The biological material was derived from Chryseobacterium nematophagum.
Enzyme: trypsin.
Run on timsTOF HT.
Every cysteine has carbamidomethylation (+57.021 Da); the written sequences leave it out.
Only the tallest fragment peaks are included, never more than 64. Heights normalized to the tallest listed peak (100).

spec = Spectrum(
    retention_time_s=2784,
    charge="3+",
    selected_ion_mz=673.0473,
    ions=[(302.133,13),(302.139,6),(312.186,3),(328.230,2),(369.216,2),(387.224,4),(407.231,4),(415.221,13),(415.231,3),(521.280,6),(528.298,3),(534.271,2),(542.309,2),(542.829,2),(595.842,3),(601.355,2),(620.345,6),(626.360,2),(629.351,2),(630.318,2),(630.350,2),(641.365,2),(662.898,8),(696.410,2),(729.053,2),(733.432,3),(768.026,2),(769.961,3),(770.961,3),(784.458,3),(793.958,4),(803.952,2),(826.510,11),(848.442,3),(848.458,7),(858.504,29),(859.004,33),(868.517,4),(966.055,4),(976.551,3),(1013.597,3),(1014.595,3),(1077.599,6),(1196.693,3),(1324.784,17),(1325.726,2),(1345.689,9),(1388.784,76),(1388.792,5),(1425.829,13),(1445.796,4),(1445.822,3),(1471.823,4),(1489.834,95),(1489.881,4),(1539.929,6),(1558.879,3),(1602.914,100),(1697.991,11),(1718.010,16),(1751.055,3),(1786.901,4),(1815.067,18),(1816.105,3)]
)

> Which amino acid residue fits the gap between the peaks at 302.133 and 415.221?
Difference 113.088, in line with leucine or isoleucine (L/I) (residue mass 113.084).

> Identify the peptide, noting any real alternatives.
{"SDVIITPTITKDIVNIM(ox)K": "near certain, 99%"}

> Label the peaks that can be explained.
1602.914	y14
1489.834	y13
1388.784	y12
859.004	y15^2 M+1
858.504	y15^2
1815.067	y16
1324.784	y12-CH4SO
302.133	b3
415.221	b4
1425.829	y13-CH4SO
826.510	y15-CH4SO^2
1697.991	y15-H2O
848.458	y7
1077.599	y9
620.345	y5
521.280	y4
407.231	y3
387.224	a4
1471.823	y13-H2O
733.432	y6
528.298	b5
784.458	y7-CH4SO
595.842	y10^2
976.551	y8
1013.597	y9-CH4SO
629.351	b6
601.355	a6

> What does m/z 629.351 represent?
m/z 629.351 is due to b6, that is, the first 6 residues (SDVIIT), charge 1+.

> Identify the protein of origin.
T9SS C-terminal target domain-containing protein (D1632_13500, A0A3M7L785), residues 635 to 652; it is shared, with other genes numbering 1.

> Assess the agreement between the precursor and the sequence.
Against the calculated m/z of 673.0465, the error is +1.2 ppm.

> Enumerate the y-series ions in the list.
y3, y4, y5, y6, y7, y8, y9, y10, y12, y13, y14, y15 and y16.